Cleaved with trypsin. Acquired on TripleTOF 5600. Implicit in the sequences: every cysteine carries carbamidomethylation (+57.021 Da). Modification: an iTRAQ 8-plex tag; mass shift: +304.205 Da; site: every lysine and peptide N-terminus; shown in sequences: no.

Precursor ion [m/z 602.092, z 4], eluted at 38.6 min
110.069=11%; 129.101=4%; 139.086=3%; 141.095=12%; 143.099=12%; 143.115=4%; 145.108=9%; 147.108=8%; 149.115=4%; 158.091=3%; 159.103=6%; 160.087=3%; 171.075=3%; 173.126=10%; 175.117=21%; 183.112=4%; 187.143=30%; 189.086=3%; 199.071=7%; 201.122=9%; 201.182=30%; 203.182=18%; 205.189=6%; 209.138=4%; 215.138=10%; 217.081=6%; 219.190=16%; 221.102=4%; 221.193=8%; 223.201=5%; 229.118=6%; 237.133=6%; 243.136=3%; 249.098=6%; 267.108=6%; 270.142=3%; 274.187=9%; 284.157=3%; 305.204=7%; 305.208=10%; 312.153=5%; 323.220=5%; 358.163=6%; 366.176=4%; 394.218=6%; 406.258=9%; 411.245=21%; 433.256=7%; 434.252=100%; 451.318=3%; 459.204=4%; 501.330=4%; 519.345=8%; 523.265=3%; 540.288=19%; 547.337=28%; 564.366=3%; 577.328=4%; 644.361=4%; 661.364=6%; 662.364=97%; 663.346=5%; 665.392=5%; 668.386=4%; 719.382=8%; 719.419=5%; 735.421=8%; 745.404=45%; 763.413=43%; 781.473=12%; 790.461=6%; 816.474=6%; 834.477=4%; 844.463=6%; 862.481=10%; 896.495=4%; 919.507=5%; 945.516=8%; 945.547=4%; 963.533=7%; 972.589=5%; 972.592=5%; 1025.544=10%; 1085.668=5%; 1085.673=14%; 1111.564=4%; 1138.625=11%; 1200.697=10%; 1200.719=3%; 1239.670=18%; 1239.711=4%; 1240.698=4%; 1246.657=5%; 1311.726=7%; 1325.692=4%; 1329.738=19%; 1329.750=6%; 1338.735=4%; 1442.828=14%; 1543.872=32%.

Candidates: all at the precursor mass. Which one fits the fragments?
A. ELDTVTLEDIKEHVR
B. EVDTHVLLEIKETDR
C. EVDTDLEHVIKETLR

Option: A; peptide: ELDTVTLEDIKEHVR. Looking at matched b and y ions, we get 16 for A, 2 for B and 2 for C.

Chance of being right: 99%
Labelled peaks:
| m/z | ion |
|---|---|
| 110.069 | immonium H |
| 158.091 | y1-NH3 |
| 173.126 | TV-CO internal |
| 175.117 | y1 |
| 183.112 | TV-H2O internal |
| 187.143 | TL-CO internal |
| 189.086 | DT-CO internal |
| 199.071 | DT-H2O internal |
| 201.122 | TV internal |
| 209.138 | HV-CO internal |
| 215.138 | TL internal |
| 217.081 | DT internal |
| 229.118 | LD internal |
| 237.133 | HV internal |
| 243.136 | LE internal |
| 249.098 | EH-H2O internal |
| 267.108 | EH internal |
| 274.187 | y2 |
| 358.163 | LED internal |
| 366.176 | EHV internal |
| 394.218 | y3-NH3 |
| 406.258 | a1 |
| 411.245 | y3 |
| 434.252 | b1 |
| 459.204 | TLED internal |
| 519.345 | a2 |
| 523.265 | y4-NH3 |
| 540.288 | y4 |
| 547.337 | b2 |
| 662.364 | b3 |
| 735.421 | a4 |
| 745.404 | b4-H2O |
| 763.413 | b4 |
| 790.461 | EDIK internal |
| 844.463 | b5-H2O |
| 862.481 | b5 |
| 945.516 | b6-H2O |
| 963.533 | b6 |
| 972.589 | y5 |
| 1085.673 | y6 |
| 1200.697 | y7 |
| 1311.726 | y8-H2O |
| 1329.738 | y8 |
| 1442.828 | y9 |
| 1543.872 | y10 |